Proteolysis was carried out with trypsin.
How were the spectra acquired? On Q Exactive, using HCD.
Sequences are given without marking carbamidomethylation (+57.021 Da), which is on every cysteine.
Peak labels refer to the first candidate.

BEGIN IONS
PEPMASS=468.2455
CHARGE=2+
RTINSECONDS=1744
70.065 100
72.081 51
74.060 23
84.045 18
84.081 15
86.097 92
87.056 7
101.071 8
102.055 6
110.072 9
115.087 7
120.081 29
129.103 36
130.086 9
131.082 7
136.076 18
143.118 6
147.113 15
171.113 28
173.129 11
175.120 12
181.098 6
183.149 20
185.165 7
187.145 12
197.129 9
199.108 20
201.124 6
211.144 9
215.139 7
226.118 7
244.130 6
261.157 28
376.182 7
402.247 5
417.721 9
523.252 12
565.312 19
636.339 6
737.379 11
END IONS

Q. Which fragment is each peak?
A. 70.065 immonium P, 74.060 a1, 84.081 immonium K-17, 86.097 immonium L/I, 87.056 immonium N, 120.081 immonium F, 129.103 y1-18, 130.086 y1-17, 147.113 y1, 171.113 a2, 181.098 b2-18, 187.145 internal TL-28, 197.129 internal TL-18, 199.108 b2, 215.139 internal TL, 244.130 y2-17, 261.157 y2, 376.182 y3, 417.721 y7(2+), 523.252 y4, 636.339 y5, 737.379 y6

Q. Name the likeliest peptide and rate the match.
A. TPTLFDNK (near certain, 99%)

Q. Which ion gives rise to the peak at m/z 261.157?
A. At m/z 261.157 the ion is y2, which denotes the last 2 residues (NK), charge 1+.

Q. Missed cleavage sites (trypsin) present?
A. Missed sites: 0.

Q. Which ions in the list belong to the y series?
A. y1, y2, y3, y4, y5, y6 and y7.